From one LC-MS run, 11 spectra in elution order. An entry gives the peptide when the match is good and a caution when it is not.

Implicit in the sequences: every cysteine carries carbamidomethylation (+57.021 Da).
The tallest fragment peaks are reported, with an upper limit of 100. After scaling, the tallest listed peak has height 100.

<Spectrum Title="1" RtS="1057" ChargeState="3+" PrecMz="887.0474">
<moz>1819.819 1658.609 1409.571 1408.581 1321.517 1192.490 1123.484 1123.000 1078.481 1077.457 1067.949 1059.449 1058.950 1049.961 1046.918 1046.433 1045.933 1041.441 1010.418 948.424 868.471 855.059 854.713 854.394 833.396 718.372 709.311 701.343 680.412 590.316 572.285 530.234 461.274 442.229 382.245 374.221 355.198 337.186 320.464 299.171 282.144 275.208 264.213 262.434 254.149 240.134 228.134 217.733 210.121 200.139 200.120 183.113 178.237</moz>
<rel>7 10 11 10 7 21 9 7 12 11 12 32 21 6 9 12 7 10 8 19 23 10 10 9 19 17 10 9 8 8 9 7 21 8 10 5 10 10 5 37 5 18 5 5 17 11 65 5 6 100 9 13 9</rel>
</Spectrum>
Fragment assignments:
y2 275.208
y4 461.274
y5 590.316
y6 718.372
y7 833.396
y8 948.424
y9 1077.457
y10 1192.490
y11 1321.517
y12 1408.581
b2 228.134
b3 299.171
b7 680.412
y6-NH3 701.343
y9-H2O 1059.449
y9-H2O^2 530.234
y20-H3PO4^2 1067.949
b2-H2O 210.121
b3-NH3 282.144
b5-NH3^2 254.149
a2 200.139
parent-H3PO4^3 854.394
int PGVT 355.198
int KPGV 382.245
Putative peptide: NLAKPGVTS(ph)TSDSEDEDDQEGEKK
Chance of being right: 30%
Lower-ranked matches: NLAKPGVTSTS(ph)DSEDEDDQEGEKK - 25%; NLAKPGVT(ph)STSDSEDEDDQEGEKK - 20%; NLAKPGVTST(ph)SDSEDEDDQEGEKK - 15%
The peaks do not settle the modification site.

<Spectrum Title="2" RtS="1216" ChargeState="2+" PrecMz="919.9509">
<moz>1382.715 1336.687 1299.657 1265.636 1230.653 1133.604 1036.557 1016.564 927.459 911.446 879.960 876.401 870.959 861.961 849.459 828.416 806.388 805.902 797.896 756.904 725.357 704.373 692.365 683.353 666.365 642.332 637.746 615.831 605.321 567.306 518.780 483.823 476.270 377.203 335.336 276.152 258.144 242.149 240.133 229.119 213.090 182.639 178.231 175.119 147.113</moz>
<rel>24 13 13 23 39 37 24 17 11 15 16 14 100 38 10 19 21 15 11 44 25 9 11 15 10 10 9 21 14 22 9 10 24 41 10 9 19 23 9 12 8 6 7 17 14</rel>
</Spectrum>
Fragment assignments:
y1 147.113
y2 276.152
y3 377.203
y4 476.270
y5 605.321
y6 704.373
y9 1016.564
y14^2 805.902
b2 229.119
y2-H2O 258.144
y14-H3PO4^2 756.904
b7-H3PO4 725.357
b12-H3PO4 1265.636
b15-H3PO4^2 797.896
parent-H3PO4^2 870.959
parent-NH3^2 911.446
Putative peptide: LDSPSRS(ph)PSKVEVTEK
Chance of being right: 85%
Lower-ranked matches: LDSPS(ph)RSPSKVEVTEK - 10%
The peaks do not settle the modification site.

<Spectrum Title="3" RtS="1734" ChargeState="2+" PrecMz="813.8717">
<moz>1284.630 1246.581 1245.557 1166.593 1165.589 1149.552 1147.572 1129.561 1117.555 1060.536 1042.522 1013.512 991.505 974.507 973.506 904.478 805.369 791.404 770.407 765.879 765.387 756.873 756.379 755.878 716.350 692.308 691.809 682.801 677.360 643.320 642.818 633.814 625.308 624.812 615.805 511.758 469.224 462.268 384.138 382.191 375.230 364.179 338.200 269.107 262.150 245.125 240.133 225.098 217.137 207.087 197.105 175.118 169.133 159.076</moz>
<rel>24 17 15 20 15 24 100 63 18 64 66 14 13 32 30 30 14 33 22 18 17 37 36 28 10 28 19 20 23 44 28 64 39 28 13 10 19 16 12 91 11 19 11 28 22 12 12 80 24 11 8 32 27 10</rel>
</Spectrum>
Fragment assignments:
y1 175.118
y2 262.150
y3 375.230
y4 462.268
y6 677.360
y7 791.404
y8 904.478
y11 1245.557
y12^2 691.809
b3 382.191
b4 469.224
y2-NH3 245.125
y9-H3PO4 973.506
y10-H3PO4 1060.536
y11-H3PO4 1147.572
y12-H3PO4 1284.630
y12-H3PO4^2 642.818
y12-H2O^2 682.801
b3-H2O 364.179
a2 217.137
parent-NH3^2 805.369
int HS-CO 197.105
int HS-H2O 207.087
int HS 225.098
int MH 269.107
y12^2 M+1 692.308
y9-H3PO4 M+1 974.507
Putative peptide: LMHSSS(ph)LNNTSISR
Chance of being right: 75%
Lower-ranked matches: LMHSS(ph)SLNNTSISR - 20%
The peaks do not settle the modification site.

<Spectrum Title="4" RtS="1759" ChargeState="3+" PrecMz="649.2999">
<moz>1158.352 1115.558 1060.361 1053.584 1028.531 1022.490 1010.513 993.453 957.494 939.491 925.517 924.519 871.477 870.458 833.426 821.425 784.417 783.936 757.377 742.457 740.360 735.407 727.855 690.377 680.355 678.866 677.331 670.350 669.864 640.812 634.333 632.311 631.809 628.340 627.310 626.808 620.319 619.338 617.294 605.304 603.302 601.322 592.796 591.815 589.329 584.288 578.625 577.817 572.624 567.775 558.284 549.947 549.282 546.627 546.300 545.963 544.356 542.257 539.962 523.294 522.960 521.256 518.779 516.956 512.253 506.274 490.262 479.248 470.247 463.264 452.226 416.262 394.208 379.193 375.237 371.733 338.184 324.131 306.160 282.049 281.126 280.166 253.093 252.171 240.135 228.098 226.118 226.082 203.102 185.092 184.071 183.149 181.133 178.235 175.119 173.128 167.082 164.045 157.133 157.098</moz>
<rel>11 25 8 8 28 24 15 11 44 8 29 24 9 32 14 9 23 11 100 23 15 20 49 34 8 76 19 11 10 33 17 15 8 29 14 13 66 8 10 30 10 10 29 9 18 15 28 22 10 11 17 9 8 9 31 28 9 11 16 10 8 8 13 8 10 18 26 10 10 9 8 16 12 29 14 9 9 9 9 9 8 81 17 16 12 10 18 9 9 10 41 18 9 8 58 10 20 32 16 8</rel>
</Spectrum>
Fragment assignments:
y1 175.119
y3 416.262
y4 544.356
y6 742.457
y6^2 371.733
y9^2 512.253
y11^2 626.808
y12^2 677.331
y13^2 727.855
b3 282.049
y9-H3PO4 925.517
y9-H3PO4^2 463.264
y10-H3PO4 1053.584
y10-NH3^2 567.775
y11-H3PO4^2 577.817
y12-H3PO4^2 628.340
y13-H3PO4^2 678.866
y14-H3PO4^2 735.407
y15-H3PO4^2 783.936
b3-H3PO4 184.071
b4-H3PO4 281.126
b5-H3PO4 394.208
y11^2 M+1 627.310
Putative peptide: GGS(ph)PLTTTQGGS(ph)PTKLQR
Chance of being right: 99%

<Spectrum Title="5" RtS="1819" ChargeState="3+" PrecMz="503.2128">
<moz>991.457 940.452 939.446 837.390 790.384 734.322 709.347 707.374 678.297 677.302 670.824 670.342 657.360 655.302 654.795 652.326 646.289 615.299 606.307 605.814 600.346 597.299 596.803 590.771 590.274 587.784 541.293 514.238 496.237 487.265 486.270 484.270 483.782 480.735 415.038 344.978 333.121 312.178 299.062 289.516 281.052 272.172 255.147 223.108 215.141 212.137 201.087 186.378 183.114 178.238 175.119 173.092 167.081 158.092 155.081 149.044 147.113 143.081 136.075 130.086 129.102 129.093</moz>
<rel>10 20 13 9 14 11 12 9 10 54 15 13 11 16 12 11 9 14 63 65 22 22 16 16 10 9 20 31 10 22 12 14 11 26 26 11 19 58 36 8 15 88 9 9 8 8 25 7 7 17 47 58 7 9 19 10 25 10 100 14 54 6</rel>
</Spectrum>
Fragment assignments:
y1 175.119
y2 312.178
y4 514.238
y5 677.302
y6 790.384
y8 991.457
y8^2 496.237
y1-NH3 158.092
immonium Y 136.075
Putative peptide: YS(ph)SVSNIYSDHR
Chance of being right: 60%
Lower-ranked matches: YSS(ph)VSNIYSDHR - 35%
The peaks do not settle the modification site.

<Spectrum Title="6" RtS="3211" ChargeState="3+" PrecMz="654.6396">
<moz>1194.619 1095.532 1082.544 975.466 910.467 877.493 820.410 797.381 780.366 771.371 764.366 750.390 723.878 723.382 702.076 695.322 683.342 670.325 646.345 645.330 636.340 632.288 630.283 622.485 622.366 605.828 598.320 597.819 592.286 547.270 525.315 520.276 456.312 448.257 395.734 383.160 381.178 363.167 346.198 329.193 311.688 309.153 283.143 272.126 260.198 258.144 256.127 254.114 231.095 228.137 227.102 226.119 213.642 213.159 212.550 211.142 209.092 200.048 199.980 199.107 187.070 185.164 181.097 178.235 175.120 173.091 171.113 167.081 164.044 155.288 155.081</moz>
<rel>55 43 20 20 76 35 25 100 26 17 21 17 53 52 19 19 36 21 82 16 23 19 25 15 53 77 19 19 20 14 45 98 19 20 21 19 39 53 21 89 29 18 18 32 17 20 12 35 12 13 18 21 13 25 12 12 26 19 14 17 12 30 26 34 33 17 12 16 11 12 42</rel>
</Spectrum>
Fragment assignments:
y1 175.120
y3 329.193
y5 525.315
y6 622.366
y6^2 311.688
y9 975.466
y7-H3PO4^2 346.198
y8-H3PO4^2 395.734
y9-H3PO4 877.493
y12-H3PO4 1194.619
y12-H3PO4^2 597.819
y13-H3PO4^2 646.345
y15-H3PO4^2 723.382
b3-H2O 272.126
int GPPG 309.153
int EPGP 381.178
int PPVPG 448.257
y12-H3PO4^2 M+1 598.320
y15-H3PO4^2 M+1 723.878
Putative peptide: STTEPGPPGYSVS(ph)PPVPGR
Chance of being right: 99%

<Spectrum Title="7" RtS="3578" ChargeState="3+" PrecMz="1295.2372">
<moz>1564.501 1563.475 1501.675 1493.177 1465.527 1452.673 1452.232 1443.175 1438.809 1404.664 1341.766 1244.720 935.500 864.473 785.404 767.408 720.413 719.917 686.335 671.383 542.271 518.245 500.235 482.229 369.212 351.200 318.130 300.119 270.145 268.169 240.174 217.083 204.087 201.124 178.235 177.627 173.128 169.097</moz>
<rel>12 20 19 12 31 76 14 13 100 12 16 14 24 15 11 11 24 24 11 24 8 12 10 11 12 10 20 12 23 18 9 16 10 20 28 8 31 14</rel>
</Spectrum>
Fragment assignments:
y6 767.408
y7 864.473
y8 935.500
y11 1244.720
y12 1341.766
y12^2 671.383
y13 1438.809
y13^2 719.917
b2 201.124
b5 518.245
b7 686.335
b8 785.404
b3-H2O 270.145
b5-H2O 500.235
a2 173.128
int PA 169.097
int SE 217.083
int SET-H2O 300.119
int SET 318.130
int TPAV 369.212
y13^2 M+1 720.413
Putative peptide: TVSETPAVPPVS(ph)EDEDDDDDAT(ph)PPPVIAPRPEHTK
Chance of being right: 90%

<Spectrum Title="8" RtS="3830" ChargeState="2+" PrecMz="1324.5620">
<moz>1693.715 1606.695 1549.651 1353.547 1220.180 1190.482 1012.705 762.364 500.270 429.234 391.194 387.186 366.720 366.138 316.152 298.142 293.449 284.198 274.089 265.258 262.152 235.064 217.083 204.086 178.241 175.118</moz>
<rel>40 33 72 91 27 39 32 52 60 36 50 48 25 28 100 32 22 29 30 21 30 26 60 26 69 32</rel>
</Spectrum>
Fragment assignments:
y1 175.118
y2 262.152
y3 391.194
y6 762.364
b2 217.083
b3 316.152
b4 429.234
b5 500.270
y10-H3PO4 1190.482
y11-H3PO4 1353.547
y13-H3PO4 1549.651
y14-H3PO4 1606.695
y15-H3PO4 1693.715
b3-H2O 298.142
int VIA 284.198
Putative peptide: SEVIAVEESGPVYDS(ph)EDELEESR
Chance of being right: 99%

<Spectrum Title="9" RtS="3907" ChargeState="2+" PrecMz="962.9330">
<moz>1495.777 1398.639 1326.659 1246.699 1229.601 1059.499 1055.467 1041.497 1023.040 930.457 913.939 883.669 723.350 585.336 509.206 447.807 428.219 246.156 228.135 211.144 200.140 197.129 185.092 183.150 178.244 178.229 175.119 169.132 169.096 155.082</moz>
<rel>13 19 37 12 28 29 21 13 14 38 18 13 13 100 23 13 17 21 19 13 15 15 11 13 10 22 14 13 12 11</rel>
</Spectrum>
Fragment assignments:
y1 175.119
y2 246.156
y5 585.336
y8 930.457
y9 1059.499
y11 1229.601
y12 1326.659
y9-H2O 1041.497
parent-H3PO4^2 913.939
int PG 155.082
int PL-CO 183.150
int PL 211.144
Putative peptide: SSGSLS(ph)PGLETEDPLEAR
Chance of being right: 45%
Lower-ranked matches: SSGS(ph)LSPGLETEDPLEAR - 20%; S(ph)SGSLSPGLETEDPLEAR - 15%; SS(ph)GSLSPGLETEDPLEAR - 10%
The peaks do not settle the modification site.

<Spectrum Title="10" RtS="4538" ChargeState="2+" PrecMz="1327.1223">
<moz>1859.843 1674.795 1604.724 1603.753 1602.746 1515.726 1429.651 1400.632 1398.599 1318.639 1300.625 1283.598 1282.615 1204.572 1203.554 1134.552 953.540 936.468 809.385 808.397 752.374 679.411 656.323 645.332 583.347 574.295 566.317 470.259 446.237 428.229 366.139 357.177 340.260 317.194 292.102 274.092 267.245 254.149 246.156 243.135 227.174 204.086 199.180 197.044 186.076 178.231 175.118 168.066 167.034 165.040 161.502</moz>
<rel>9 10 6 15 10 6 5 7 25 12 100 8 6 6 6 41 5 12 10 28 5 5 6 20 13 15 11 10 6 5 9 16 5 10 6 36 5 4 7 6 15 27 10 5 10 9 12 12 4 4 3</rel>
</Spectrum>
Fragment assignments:
y1 175.118
y2 246.156
y3 317.194
y4 446.237
y5 574.295
y6 645.332
y7 808.397
y8 936.468
y10 1134.552
y12 1398.599
b2 227.174
b3 340.260
b5 583.347
b9 953.540
y4-H2O 428.229
y12-H3PO4 1300.625
y14-H3PO4 1515.726
y15-H3PO4 1602.746
y18-H3PO4 1859.843
b5-NH3 566.317
b6-NH3 679.411
a2 199.180
int LE 243.135
int LEN 357.177
int LLEN 470.259
y15-H3PO4 M+1 1603.753
Putative peptide: ILLENLGEASSQPS(ph)PTQYAQEAAR
Chance of being right: 90%

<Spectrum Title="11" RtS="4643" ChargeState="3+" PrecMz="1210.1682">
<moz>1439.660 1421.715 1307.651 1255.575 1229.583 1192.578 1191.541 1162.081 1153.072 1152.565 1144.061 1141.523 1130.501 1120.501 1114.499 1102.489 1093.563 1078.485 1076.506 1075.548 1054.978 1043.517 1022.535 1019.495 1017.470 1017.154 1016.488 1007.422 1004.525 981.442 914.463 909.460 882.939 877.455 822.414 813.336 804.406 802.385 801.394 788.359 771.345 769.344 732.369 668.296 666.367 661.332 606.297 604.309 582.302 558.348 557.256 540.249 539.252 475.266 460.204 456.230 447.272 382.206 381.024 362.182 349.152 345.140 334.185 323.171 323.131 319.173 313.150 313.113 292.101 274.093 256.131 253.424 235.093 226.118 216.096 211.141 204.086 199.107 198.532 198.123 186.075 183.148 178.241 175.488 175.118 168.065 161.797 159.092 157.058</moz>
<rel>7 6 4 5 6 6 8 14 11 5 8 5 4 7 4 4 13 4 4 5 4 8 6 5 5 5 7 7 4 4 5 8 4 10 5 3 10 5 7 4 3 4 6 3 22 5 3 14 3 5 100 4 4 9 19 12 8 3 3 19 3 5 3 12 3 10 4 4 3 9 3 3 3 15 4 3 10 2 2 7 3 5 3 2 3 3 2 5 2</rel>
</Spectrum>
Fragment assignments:
y2 235.093
y4 460.204
y5 557.256
y10 1114.499
y14^2 813.336
b3 362.182
b4 475.266
b5 604.309
b6 661.332
b7 732.369
y3-H2O 345.140
b8-H3PO4 801.394
b10-H3PO4 1043.517
b19-H3PO4^2 1017.470
a3 334.185
a4 447.272
int PQS 313.150
int QPP 323.171
Putative peptide: (pyro)-QLHIEGAS(ph)LELSDDDTESKT(ph)SDVNDTQPPQSE
Chance of being right: 20%
Lower-ranked matches: (pyro)-QLHIEGAS(ph)LELSDDDTESKTS(ph)DVNDTQPPQSE - 20%; (pyro)-QLHIEGAS(ph)LELSDDDTES(ph)KTSDVNDTQPPQSE - 10%; (pyro)-QLHIEGAS(ph)LELS(ph)DDDTESKTSDVNDTQPPQSE - 10%; another sequence or form - 40%
The peaks do not settle the modification site.

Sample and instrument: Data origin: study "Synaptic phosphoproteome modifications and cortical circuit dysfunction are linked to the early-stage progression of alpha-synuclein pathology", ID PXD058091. Organism of origin: Mus musculus. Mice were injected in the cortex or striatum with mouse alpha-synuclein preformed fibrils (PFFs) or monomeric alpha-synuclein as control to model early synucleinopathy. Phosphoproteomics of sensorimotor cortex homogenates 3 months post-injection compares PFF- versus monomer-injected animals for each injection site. Enzymatic digestion was performed using trypsin. Acquisition details: instrument Orbitrap Fusion Lumos, fragmentation HCD.